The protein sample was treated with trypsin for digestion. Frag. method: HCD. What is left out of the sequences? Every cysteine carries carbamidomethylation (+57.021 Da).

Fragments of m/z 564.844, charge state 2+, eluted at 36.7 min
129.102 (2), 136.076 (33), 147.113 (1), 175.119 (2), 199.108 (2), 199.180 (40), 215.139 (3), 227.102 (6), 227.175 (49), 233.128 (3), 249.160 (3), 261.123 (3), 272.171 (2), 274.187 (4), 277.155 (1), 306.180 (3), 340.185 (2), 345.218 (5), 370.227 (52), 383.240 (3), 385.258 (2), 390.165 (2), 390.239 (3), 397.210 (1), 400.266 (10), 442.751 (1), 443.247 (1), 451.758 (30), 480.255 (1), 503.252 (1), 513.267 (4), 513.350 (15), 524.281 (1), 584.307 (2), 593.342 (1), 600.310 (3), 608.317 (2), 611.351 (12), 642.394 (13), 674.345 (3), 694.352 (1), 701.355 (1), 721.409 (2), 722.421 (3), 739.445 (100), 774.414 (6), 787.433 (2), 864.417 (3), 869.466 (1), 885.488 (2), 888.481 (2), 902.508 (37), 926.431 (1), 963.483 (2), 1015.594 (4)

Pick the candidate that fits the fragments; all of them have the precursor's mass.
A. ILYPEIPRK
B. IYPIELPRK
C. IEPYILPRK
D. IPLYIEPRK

The answer is A, ILYPEIPRK. Matched b and y ions per candidate: 11 for A, 6 for B, 6 for C and 4 for D.

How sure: 0.99
Explained peaks: 129.10 is y1-H2O | 136.08 is imm. Y | 147.11 is y1 | 199.11 is internal-PE-CO | 199.18 is a2 | 227.10 is internal-PE | 227.18 is b2 | 233.13 is internal-YP-CO | 249.16 is internal-LY-CO | 261.12 is internal-YP | 277.16 is internal-LY | 340.19 is internal-PEI | 370.23 is y6++ | 383.24 is y3-NH3 | 390.17 is internal-YPE | 390.24 is b3 | 400.27 is y3 | 442.75 is y7-H2O++ | 443.25 is y7-NH3++ | 451.76 is y7++ | 503.25 is internal-LYPE | 513.35 is y4 | 593.34 is internal-PEIPR | 642.39 is y5 | 722.42 is y6-NH3 | 739.45 is y6 | 885.49 is y7-NH3 | 902.51 is y7 | 1015.59 is y8